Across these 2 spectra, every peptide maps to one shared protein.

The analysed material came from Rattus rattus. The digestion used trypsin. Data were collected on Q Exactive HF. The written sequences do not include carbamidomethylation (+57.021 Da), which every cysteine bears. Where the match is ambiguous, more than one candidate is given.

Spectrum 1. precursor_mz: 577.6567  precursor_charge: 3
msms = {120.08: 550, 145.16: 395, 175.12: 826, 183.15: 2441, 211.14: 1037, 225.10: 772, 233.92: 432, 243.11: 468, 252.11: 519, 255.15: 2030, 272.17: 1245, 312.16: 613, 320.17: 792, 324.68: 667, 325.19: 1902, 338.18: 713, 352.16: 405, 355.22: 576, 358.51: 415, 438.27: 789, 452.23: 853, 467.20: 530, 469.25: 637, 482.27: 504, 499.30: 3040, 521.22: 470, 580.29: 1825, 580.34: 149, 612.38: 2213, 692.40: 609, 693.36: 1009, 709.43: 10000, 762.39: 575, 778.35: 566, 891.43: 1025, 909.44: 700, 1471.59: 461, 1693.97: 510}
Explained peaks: 175.12 (y1 +R) | 272.17 (y2 +P) | 499.30 (y4 +NL) | 612.38 (y5 +L) | 709.43 (y6 +P) | 355.22 (y6^2+) | 338.18 (b3 +LSH) | 452.23 (b4 +N) | 580.29 (b5 +Q) | 693.36 (b6 +L) | 909.44 (b8 +SE) | 255.15 (y2-NH3) | 482.27 (y4-NH3) | 692.40 (y6-NH3) | 320.17 (b3-H2O) | 762.39 (b7-H2O) | 891.43 (b8-H2O) | 211.14 (internal IP) | 225.10 (internal SH) | 243.11 (internal NQ) | 252.11 (internal HN) | 325.19 (internal PLN) | 438.27 (internal IPLN) | 467.20 (internal SHNQ)
Best match: LSHNQLSEIPLNLPR (confident, 99%)

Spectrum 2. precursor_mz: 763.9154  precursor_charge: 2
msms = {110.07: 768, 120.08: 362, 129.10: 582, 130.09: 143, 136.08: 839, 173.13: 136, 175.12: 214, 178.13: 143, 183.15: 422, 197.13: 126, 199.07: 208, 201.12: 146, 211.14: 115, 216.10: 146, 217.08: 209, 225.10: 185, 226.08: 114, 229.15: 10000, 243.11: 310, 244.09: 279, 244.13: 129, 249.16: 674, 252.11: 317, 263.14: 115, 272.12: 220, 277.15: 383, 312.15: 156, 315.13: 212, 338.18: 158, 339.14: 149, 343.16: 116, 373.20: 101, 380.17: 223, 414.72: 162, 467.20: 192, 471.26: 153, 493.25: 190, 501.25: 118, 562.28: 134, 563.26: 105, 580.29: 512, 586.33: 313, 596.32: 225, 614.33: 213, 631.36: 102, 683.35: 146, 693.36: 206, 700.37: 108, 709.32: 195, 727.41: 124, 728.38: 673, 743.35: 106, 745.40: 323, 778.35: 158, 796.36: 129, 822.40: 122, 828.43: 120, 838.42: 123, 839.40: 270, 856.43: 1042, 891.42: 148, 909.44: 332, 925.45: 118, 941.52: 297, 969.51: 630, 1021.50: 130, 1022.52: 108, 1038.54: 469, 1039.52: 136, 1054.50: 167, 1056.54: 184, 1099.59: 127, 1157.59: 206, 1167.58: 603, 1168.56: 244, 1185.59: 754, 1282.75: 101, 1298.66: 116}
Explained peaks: 229.15 (y2 +PL) | 277.15 (b2 +LY) | 614.33 (b5 +LSH) | 728.38 (b6 +N) | 856.43 (b7 +Q) | 969.51 (b8 +L) | 1056.54 (b9 +S) | 1185.59 (b10 +E) | 1298.66 (b11 +I) | 211.14 (y2-H2O) | 596.32 (b5-H2O) | 838.42 (b7-H2O) | 839.40 (b7-NH3) | 1038.54 (b9-H2O) | 1039.52 (b9-NH3) | 1167.58 (b10-H2O) | 1168.56 (b10-NH3) | 249.16 (a2) | 586.33 (a5) | 700.37 (a6) | 828.43 (a7) | 941.52 (a8) | 1157.59 (a10) | 173.13 (internal LS-CO) | 199.07 (internal SE-H2O) | 201.12 (internal LS) | 217.08 (internal SE) | 225.10 (internal SH) | 243.11 (internal NQ) | 252.11 (internal HN) | 338.18 (internal LSH) | 339.14 (internal SHN) | 380.17 (internal HNQ) | 467.20 (internal SHNQ) | 493.25 (internal HNQL) | 501.25 (internal YLSH) | 110.07 (imm(H)) | 136.08 (imm(Y))
Best match: LYLSHNQLSEIPL (confident, 99%)

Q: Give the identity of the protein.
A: Asporin (Aspn, A0A1W2Q6A1, Rattus norvegicus).

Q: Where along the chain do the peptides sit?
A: LYLSHNQLSEIPL (160-172), LSHNQLSEIPLNLPR (162-176).

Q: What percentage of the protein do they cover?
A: 17 of 385 residues (4%).